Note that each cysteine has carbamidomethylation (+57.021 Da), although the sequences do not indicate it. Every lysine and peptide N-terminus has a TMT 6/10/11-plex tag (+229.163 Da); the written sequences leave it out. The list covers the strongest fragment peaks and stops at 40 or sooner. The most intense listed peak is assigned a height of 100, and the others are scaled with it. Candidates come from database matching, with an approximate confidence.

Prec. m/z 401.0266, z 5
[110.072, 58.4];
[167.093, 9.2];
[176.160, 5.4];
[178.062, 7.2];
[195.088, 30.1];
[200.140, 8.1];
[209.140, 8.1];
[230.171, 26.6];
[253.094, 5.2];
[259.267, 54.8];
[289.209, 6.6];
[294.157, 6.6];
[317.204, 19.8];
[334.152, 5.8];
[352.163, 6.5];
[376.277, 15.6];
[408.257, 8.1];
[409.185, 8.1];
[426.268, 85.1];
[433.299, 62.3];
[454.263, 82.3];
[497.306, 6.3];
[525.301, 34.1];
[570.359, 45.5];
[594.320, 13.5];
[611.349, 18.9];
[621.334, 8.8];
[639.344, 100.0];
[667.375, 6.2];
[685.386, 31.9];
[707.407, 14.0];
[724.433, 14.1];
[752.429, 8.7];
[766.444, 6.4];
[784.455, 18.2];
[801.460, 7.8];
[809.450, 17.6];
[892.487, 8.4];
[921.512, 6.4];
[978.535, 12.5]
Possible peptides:
  SHANIGTIGHVDHGK, almost certain, 99%
Modified residues: only the fixed ones; Monoisotopic mass: 2000.0958 Da; Intensity explained: 85%; Backbone bonds with an ion: 13 of 14; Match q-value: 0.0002; Order taken from the database: T7-I8
Marked peaks: b4 (639.344), a2 (426.268), b2 (454.263), y2 (433.299), imm. H (110.072), y3 (570.359), b3 (525.301), y4 (685.386), internal GH (195.088), intact tag (230.171), b1 (317.204), a4 (611.349), y5 (784.455), b6 (809.450), y1 (376.277), a5 (724.433), y7 (978.535), internal GH-28 (167.093), b4-18 (621.334), b5 (752.429), b7-18 (892.487), internal GHVD (409.185), internal GHV (294.157), a1 (289.209), internal HVD (352.163), y5-18 (766.444), y6 (921.512), a3 (497.306), y4-18 (667.375), internal DH (253.094)

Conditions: This one is from Bacillus subtilis PY79. Sample conditions: strain: PY79; material: mature spores; extract: high pH reversed-phase peptide fraction; fraction: 7. Protein cleavage by trypsin. What were the spectra measured on? Orbitrap Fusion.